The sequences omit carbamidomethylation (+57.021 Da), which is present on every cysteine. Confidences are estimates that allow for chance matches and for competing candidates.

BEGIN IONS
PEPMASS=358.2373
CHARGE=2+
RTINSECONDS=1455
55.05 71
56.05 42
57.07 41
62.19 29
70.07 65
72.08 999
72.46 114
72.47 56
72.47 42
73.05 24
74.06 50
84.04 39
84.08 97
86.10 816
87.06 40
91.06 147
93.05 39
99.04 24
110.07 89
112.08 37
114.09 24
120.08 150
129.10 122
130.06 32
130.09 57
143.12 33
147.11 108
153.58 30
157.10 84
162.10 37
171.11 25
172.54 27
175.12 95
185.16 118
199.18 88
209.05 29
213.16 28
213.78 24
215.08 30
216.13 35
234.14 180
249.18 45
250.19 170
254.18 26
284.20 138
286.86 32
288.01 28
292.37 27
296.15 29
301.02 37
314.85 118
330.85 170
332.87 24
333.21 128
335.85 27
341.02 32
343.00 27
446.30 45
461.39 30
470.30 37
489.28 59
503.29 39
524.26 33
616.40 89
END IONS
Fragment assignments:
147.11 → y1
234.14 → y2
333.21 → y3
446.30 → y4
616.40 → y6
157.10 → b2
130.09 → y1-NH3
216.13 → y2-H2O
129.10 → a2
143.12 → GI-CO internal
171.11 → GI internal
185.16 → LV-CO internal
213.16 → LV internal
284.20 → GIL internal
72.08 → Imm-V
84.08 → Imm-K-NH3
86.10 → Imm-L/I
Ranking:
- VGILVSK, 0.99
Modifications: none
Elemental formula: C33H62N8O9
Theoretical neutral mass: 714.4640 Da
Precursor mass error: -5.5 ppm
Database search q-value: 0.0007
Species: Nitrospira moscoviensis
Residues whose order the peaks leave open: none

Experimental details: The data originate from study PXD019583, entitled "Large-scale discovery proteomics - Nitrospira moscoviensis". The analysed material came from Nitrospira moscoviensis. The sample: run type: fraction series; strain: M-1; genome: NZ_CP011801.1; material: cells; medium: NOB mineral salts medium with nitrite; setting: membrane bioreactor, steady state; extract: soluble protein fraction, high pH reversed-phase fractionated; fraction: high pH fraction 5. Enzymatic digestion was performed using trypsin. MS instrument: Q Exactive.